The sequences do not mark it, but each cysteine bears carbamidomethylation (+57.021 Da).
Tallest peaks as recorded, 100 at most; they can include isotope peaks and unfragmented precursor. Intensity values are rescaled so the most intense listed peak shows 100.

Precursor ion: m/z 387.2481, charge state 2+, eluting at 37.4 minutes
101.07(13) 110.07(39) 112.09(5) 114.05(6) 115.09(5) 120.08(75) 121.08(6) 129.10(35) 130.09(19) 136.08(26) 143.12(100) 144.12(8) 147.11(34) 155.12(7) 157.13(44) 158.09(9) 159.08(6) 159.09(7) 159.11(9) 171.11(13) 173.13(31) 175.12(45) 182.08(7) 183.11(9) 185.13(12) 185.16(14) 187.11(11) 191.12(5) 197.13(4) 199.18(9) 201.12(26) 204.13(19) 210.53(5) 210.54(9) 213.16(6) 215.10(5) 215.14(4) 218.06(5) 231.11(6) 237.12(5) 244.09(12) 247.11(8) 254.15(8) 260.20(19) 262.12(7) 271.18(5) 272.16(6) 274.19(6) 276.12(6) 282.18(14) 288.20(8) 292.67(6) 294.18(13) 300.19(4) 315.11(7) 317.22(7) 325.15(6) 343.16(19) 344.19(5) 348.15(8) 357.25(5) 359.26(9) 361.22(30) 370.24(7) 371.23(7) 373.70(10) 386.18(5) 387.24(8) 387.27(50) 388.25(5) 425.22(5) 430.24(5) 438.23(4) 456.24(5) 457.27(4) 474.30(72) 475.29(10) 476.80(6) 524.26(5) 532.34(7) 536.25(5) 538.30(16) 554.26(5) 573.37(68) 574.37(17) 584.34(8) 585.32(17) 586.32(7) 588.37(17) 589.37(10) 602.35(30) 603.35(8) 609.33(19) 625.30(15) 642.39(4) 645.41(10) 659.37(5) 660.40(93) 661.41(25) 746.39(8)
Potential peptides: {"LSVLSVR": "99%"}
Modified residues: none | Formula: C34H64N10O10 | Theoretical neutral mass: 772.4807 Da | Precursor error: +1.2 ppm | Cleavages seen: 6 of 6 | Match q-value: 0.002 | Observed mass: 772.482 Da | Residues the ladder does not order: none
Fragment assignments: 112.09 Imm-R-NH3; 158.09 y1-NH3; 173.13 a2; 175.12 y1; 183.11 b2-H2O; 201.12 b2; 274.19 y2; 282.18 b3-H2O; 300.19 b3; 344.19 y3-NH3; 361.22 y3; 457.27 y4-NH3; 474.30 y4; 573.37 y5; 574.37 y5 13C; 642.39 y6-H2O; 660.40 y6; 661.41 y6 13C

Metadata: The sample was taken from Actinia fragacea. SDT lysis with sonication (tissues homogenised), FASP with trypsin digestion, C18 desalting; nano-LC-MS/MS on PepMap C18 column, Q Exactive HF, positive mode, data-dependent top-15 acquisition. The proteins had been digested by trypsin. Tandem mass spectra were obtained on Q Exactive HF.